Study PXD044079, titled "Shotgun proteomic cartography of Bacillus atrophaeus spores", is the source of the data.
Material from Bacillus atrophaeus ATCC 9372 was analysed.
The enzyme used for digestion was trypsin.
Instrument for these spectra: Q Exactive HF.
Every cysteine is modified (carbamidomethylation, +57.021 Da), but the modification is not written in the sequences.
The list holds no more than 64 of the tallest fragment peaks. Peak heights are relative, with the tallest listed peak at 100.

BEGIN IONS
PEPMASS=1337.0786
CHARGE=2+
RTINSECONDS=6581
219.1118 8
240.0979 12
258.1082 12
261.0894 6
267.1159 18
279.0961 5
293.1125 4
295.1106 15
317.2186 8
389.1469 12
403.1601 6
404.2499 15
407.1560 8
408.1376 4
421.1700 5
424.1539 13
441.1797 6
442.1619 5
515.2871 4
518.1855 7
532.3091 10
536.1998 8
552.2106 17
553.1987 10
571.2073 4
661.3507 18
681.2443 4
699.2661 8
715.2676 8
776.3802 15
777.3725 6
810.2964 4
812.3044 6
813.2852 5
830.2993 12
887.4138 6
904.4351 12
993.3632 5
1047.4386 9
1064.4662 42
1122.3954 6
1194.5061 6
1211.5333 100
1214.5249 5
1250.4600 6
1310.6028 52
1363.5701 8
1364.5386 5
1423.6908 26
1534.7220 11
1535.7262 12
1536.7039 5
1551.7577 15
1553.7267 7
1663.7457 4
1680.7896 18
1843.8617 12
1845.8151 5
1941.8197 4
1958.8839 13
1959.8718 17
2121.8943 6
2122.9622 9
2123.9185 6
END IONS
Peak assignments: 317.22 (y(3)), 404.25 (y(4)), 532.31 (y(5)), 661.35 (y(6)), 776.38 (y(7)), 904.44 (y(8)), 1064.47 (y(9)), 1211.53 (y(10)), 1310.60 (y(11)), 1423.69 (y(12)), 1551.76 (y(13)), 1680.79 (y(14)), 1843.86 (y(15)), 1958.88 (y(16)), 295.11 (b(2)), 424.15 (b(3)), 552.21 (b(4)), 715.27 (b(5)), 830.30 (b(6)), 993.36 (b(7)), 1122.40 (b(8)), 1250.46 (b(9)), 515.29 (y(5)-17), 887.41 (y(8)-17), 1047.44 (y(9)-17), 1194.51 (y(10)-17), 1534.72 (y(13)-17), 1663.75 (y(14)-17), 813.29 (b(6)-17), 267.12 (a(2)), 240.10 (int EQ-18), 258.11 (int EQ), 261.09 (int ME), 279.10 (int YD), 293.11 (int YE), 389.15 (int MEQ), 403.16 (int EQY-18), 407.16 (int QYD), 408.14 (int DYE), 421.17 (int EQY), 442.16 (int YDY), 536.20 (int EQYD), 1535.73 (y(13)-17+i), 1959.87 (y(16)+i)
Potential peptides:
1. YMEQYDYEQLVFCQDEQSGLK [almost certain, 99%]
Modified residues: only the fixed ones | Precursor mass error: +0.6 ppm | Bonds covered: 17 of 20 | From protein: Leucine dehydrogenase (BATR1942_10345, A0ABM5LYN3) | Residues: 6-26 | Taxon: Bacillus atrophaeus